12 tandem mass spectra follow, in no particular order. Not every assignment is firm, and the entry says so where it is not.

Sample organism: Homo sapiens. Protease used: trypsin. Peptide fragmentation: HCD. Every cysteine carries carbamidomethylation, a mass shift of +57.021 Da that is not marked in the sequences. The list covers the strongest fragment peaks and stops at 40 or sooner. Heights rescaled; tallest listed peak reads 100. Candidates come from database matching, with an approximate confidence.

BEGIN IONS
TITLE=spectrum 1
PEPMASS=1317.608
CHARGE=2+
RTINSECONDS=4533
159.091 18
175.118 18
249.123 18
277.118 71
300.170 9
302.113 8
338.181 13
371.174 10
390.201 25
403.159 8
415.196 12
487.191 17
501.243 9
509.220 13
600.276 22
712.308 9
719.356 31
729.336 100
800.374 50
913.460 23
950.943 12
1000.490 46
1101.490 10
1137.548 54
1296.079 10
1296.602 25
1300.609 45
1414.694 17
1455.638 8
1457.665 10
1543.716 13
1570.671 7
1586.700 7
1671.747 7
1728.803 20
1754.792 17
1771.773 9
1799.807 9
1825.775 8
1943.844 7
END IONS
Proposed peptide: FEIWDTAGQ[Deamidated]ERYHSLAPMYYR, probability 90%
PTMs: deamidation on Q9
Explained peaks: 159.09 -> Imm-W, 175.12 -> y1, 249.12 -> a2, 277.12 -> b2, 300.17 -> internal-IW, 302.11 -> internal-WD, 338.18 -> y2, 390.20 -> b3, 403.16 -> internal-WDT, 415.20 -> internal-IWD, 501.24 -> y3, 712.31 -> y5-NH3, 729.34 -> y5, 800.37 -> y6, 913.46 -> y7, 1000.49 -> y8, 1137.55 -> y9, 1300.61 -> y10, 1754.79 -> y14-NH3

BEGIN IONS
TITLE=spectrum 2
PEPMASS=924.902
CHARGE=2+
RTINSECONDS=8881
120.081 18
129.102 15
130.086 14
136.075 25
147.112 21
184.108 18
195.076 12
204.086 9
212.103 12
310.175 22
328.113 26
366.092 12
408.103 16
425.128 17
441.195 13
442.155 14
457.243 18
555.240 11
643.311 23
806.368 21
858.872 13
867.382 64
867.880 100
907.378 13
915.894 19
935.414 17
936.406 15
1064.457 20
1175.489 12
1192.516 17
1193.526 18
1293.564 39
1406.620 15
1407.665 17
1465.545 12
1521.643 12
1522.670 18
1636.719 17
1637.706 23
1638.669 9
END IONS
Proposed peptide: NPDDITQEEYGEFYK as its M+1 isotope, probability 90%
PTMs: none; Protein: Heat shock protein HSP 90-beta (HSP90AB1, P08238)
Explained peaks: 120.08 -> Imm-F, 129.10 -> y1-H2O, 130.09 -> y1-NH3, 136.08 -> Imm-Y, 147.11 -> y1, 184.11 -> a2, 195.08 -> b2-NH3, 212.10 -> b2, 310.18 -> y2, 328.11 -> internal-PDD, 425.13 -> b4-NH3, 441.20 -> internal-PDDI, 442.16 -> b4, 457.24 -> y3, 555.24 -> b5, 643.31 -> y5, 806.37 -> y6, 858.87 -> y14-NH3++, 867.38 -> y14++, 867.88 -> y14++ M+1, 915.89 -> prec-NH3++, 935.41 -> y7, 1064.46 -> y8, 1175.49 -> y9-NH3, 1192.52 -> y9, 1193.53 -> y9 M+1, 1293.56 -> y10, 1636.72 -> y13

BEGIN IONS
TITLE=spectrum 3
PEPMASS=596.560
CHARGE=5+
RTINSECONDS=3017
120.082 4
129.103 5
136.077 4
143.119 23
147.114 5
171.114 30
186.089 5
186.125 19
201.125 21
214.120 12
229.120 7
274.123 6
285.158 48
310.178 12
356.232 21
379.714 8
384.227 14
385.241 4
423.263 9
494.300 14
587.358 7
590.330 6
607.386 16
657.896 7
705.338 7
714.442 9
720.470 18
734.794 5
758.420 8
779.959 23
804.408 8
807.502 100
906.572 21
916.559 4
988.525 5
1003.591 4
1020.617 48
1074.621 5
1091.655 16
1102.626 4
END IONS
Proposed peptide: KGHAVGDIPGVRFKVVKVANVSLLALYK, probability 90%
PTMs: none; Protein: Small ribosomal subunit protein uS12 (RPS23, P62266)
Explained peaks: 120.08 -> Imm-F, 129.10 -> y1-H2O, 136.08 -> Imm-Y, 143.12 -> internal-AV-CO, 147.11 -> y1, 171.11 -> internal-AV, 186.09 -> internal-AN, 186.13 -> b2, 201.13 -> internal-SL, 214.12 -> internal-NV, 229.12 -> internal-DI, 285.16 -> internal-VAN, 310.18 -> y2, 384.23 -> internal-VANV, 423.26 -> y3, 494.30 -> y4, 587.36 -> y11-NH3++, 607.39 -> y5, 720.47 -> y6, 807.50 -> y7, 906.57 -> y8, 1003.59 -> y9-NH3, 1020.62 -> y9, 1074.62 -> y10-NH3, 1091.66 -> y10

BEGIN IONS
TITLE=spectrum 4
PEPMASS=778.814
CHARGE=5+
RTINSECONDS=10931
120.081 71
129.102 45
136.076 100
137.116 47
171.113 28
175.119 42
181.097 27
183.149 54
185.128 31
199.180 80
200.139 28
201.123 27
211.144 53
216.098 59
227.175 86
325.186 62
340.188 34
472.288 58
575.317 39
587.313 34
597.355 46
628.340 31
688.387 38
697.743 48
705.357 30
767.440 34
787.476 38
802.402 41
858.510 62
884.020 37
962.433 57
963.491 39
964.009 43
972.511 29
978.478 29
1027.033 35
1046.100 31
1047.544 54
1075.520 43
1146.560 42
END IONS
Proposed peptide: LLVVTDPRADHQPLTEASYVNLPTIALCNTDSPLR, probability 90%
PTMs: only the fixed ones
Explained peaks: 136.08 -> Imm-Y, 175.12 -> y1, 199.18 -> a2, 227.18 -> b2, 325.19 -> internal-NLP, 472.29 -> y4, 587.31 -> y5, 802.40 -> y7, 962.43 -> y8, 972.51 -> b18++, 1075.52 -> y9, 1146.56 -> y10

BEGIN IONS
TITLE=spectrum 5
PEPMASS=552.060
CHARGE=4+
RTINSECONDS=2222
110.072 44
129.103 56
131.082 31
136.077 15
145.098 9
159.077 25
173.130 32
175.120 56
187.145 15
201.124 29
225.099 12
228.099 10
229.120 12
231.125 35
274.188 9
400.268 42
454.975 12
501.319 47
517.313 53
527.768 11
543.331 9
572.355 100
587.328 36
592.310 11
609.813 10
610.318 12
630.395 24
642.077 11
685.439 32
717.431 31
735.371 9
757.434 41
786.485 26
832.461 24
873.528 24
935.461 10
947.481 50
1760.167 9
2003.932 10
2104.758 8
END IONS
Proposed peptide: KHSPQ[Deamidated]HTTTLSLSTLATPKR, probability 60% or KHSPQHTTTLSLSTLATPKR as its M+1 isotope, probability 30%
Deamidation and a 13C precursor both add about 1 Da.
Protein: Ephrin-B2 (EFNB2, P52799)
Explained peaks, assuming the first: 110.07 -> Imm-H, 175.12 -> y1, 400.27 -> y3, 501.32 -> y4, 572.36 -> y5, 610.32 -> b11++, 685.44 -> y6, 786.49 -> y7, 873.53 -> y8

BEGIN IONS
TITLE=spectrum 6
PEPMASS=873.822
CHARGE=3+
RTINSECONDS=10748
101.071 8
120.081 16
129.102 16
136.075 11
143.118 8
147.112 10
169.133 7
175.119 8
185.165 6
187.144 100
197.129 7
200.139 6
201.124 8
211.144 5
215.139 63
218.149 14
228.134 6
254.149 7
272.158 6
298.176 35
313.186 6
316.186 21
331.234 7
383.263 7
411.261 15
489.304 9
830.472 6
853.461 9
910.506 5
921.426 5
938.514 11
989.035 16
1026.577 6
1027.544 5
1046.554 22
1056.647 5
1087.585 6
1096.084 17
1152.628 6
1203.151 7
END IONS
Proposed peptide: TLTIVDTGIGM[Oxidation]TKADLINNLGTITK, probability 90%
PTMs: oxidation on M11; Protein: Putative heat shock protein HSP 90-alpha A4 (HSP90AA4P, Q58FG1)
Explained peaks: 129.10 -> y1-H2O, 147.11 -> y1, 187.14 -> a2, 197.13 -> b2-H2O, 200.14 -> internal-KA, 215.14 -> b2, 228.13 -> internal-IN, 254.15 -> internal-TGI-H2O, 272.16 -> internal-TGI, 298.18 -> b3-H2O, 316.19 -> b3, 411.26 -> b4-H2O, 853.46 -> y16++, 938.51 -> y18++, 989.04 -> y19++, 1046.55 -> y20++, 1096.08 -> y21++, 1152.63 -> y22++, 1203.15 -> y23++

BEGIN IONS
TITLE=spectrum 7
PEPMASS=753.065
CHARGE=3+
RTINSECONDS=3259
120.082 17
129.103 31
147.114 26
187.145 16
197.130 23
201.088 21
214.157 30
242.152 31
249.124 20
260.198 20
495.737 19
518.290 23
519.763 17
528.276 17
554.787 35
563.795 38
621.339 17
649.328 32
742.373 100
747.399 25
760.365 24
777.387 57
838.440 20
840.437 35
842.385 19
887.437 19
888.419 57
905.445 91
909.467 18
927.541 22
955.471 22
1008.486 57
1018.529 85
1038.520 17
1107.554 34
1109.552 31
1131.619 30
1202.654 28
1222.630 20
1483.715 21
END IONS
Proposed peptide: QLEDKLQAEALLQQMEELK, probability 99%
PTMs: none; Protein: Trichoplein keratin filament-binding protein (TCHP, Q9BT92)
Explained peaks: 129.10 -> y1-H2O, 147.11 -> y1, 201.09 -> internal-AE, 214.16 -> a2, 242.15 -> b2, 260.20 -> y2, 518.29 -> y4, 519.76 -> b9-NH3++, 528.28 -> b9++, 554.79 -> b10-H2O++, 563.80 -> b10++, 649.33 -> y5, 747.40 -> prec-NH3+++, 760.37 -> y6-NH3, 777.39 -> y6, 838.44 -> b7-NH3, 887.44 -> y7-H2O, 888.42 -> y7-NH3, 905.45 -> y7, 909.47 -> b8-NH3, 1018.53 -> y8, 1038.52 -> b9-NH3, 1109.55 -> b10-NH3, 1131.62 -> y9, 1202.65 -> y10, 1222.63 -> b11-NH3

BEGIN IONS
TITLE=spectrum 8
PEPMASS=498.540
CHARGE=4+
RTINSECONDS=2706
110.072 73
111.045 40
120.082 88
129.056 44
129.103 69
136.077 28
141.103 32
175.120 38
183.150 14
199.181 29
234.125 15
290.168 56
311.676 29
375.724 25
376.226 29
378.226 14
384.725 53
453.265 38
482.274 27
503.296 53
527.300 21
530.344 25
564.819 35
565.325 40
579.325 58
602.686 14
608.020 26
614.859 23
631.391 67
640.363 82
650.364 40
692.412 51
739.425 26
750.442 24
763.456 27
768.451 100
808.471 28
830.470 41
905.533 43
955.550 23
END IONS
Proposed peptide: APIRPDIVNFVHTNLRK as its M+1 isotope, probability 85%
PTMs: none; Protein: Large ribosomal subunit protein uL4 (RPL4, P36578)
Explained peaks: 110.07 -> Imm-H, 120.08 -> Imm-F, 129.10 -> y1-H2O, 141.10 -> a2, 375.72 -> y6-H2O++, 376.23 -> y6-H2O++ M+1, 384.73 -> y6++, 482.27 -> internal-IRPD, 530.34 -> y4, 564.82 -> y9++, 565.33 -> y9++ M+1, 579.33 -> internal-PIRPD, 608.02 -> y15+++, 631.39 -> y5, 650.36 -> b6, 692.41 -> internal-PIRPDI, 750.44 -> y6-H2O, 763.46 -> b7, 768.45 -> y6

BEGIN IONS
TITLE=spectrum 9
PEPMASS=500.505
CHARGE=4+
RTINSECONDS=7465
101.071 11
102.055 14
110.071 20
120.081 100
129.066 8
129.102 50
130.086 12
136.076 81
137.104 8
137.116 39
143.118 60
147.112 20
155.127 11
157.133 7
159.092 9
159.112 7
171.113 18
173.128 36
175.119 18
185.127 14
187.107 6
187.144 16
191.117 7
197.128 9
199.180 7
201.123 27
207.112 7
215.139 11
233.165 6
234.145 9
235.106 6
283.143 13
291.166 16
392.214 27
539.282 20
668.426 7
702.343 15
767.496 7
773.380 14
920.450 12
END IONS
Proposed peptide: AVEQHN[Deamidated]GKTIFAYFTGSK, probability 90% or AVEQ[Deamidated]HNGKTIFAYFTGSK, probability 5%
The doubt is over which residue is modified.
PTMs: deamidation on N6; Protein: Thioredoxin domain-containing protein 17 (TXNDC17, Q9BRA2)
Explained peaks, assuming the first: 101.07 -> Imm-Q, 102.06 -> Imm-E, 110.07 -> Imm-H, 120.08 -> Imm-F, 129.10 -> y1-H2O, 130.09 -> y1-NH3, 136.08 -> Imm-Y, 143.12 -> a2, 147.11 -> y1, 171.11 -> b2, 187.14 -> internal-TI-CO, 197.13 -> internal-TI-H2O, 207.11 -> internal-AY-CO, 215.14 -> internal-TI, 234.15 -> y2, 235.11 -> internal-AY, 283.14 -> b5++, 291.17 -> y3, 392.21 -> y4, 539.28 -> y5, 702.34 -> y6, 773.38 -> y7, 920.45 -> y8

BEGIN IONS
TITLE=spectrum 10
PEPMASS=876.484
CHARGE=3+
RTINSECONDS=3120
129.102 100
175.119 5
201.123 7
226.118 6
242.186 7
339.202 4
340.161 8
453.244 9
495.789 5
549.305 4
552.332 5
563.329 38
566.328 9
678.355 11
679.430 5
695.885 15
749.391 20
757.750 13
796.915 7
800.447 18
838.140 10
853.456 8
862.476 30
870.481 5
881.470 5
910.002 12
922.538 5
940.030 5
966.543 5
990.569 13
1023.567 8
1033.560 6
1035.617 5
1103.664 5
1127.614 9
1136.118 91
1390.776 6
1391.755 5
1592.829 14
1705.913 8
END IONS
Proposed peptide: DLKPQNLLISDTGELKLADFGLAR, probability 99%
PTMs: none; Protein: Cyclin-dependent kinase 14 (CDK14, O94921)
Explained peaks: 175.12 -> y1, 201.12 -> a2, 226.12 -> internal-PQ, 242.19 -> internal-LK, 339.20 -> b3-H2O, 340.16 -> internal-PQN, 453.24 -> internal-PQNL, 495.79 -> y9++, 552.33 -> y10++, 563.33 -> y5, 566.33 -> internal-PQNLL, 678.36 -> y6, 695.89 -> y13++, 749.39 -> y7, 757.75 -> y21+++, 796.92 -> y15++, 800.45 -> y22+++, 838.14 -> y23+++, 853.46 -> y16++, 862.48 -> y8, 870.48 -> prec-H2O+++, 910.00 -> y17++, 922.54 -> b8, 940.03 -> b17++, 966.54 -> y18++, 990.57 -> y9, 1023.57 -> y19++, 1035.62 -> b9, 1103.66 -> y10, 1127.61 -> y21-NH3++, 1136.12 -> y21++, 1390.78 -> y13, 1592.83 -> y15, 1705.91 -> y16

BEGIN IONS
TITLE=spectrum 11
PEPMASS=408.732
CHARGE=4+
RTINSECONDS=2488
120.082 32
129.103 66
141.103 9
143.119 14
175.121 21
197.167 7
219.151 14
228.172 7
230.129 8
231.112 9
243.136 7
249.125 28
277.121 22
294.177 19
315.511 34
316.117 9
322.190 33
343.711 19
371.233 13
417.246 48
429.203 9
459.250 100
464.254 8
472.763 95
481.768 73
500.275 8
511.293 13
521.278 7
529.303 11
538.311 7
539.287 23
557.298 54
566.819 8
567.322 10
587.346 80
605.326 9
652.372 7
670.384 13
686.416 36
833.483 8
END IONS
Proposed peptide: KIEEGIEFVKHFR, probability 99%
PTMs: none; Protein: Peptidylprolyl isomerase domain and WD repeat-containing protein 1 (PPWD1, Q96BP3)
Explained peaks: 120.08 -> Imm-F, 175.12 -> y1, 228.17 -> internal-VK, 230.13 -> y3++, 243.14 -> internal-IE, 249.13 -> internal-EF-CO, 277.12 -> internal-EF, 294.18 -> y4++, 316.12 -> internal-EEG, 322.19 -> y2, 343.71 -> y5++, 371.23 -> b3, 417.25 -> y6++, 429.20 -> internal-IEEG, 459.25 -> y3, 472.76 -> y7-H2O++, 481.77 -> y7++, 500.28 -> b4, 529.30 -> y8-H2O++, 538.31 -> y8++, 539.29 -> b5-H2O, 557.30 -> b5, 566.82 -> y9++, 567.32 -> y9++ M+1, 587.35 -> y4, 652.37 -> b6-H2O, 670.38 -> b6, 686.42 -> y5, 833.48 -> y6

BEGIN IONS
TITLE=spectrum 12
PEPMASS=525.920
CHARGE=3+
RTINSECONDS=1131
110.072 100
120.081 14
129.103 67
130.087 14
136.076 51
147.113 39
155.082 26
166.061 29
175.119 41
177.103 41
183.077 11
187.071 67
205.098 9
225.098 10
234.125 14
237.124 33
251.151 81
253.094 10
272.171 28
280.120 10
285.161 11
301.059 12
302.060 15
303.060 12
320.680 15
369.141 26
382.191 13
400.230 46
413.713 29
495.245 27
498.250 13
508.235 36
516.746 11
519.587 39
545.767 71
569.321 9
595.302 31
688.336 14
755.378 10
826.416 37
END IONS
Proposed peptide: Q[Deamidated]AGEVTYADAHKER, probability 85% or QAGEVTYADAHKER as its M+1 isotope, probability 15%
Deamidation and a 13C precursor both add about 1 Da.
PTMs: deamidation on Q1; Protein: Serine/arginine-rich splicing factor 6 (SRSF6, Q13247)
Explained peaks, assuming the first: 110.07 -> Imm-H, 136.08 -> Imm-Y, 175.12 -> y1, 183.08 -> b2-H2O, 187.07 -> internal-GE, 285.16 -> y4++, 320.68 -> y5++, 369.14 -> b4-H2O, 413.71 -> y7++, 495.25 -> y8++, 545.77 -> y9++, 569.32 -> y4, 595.30 -> y10++, 688.34 -> y12++, 755.38 -> y6, 826.42 -> y7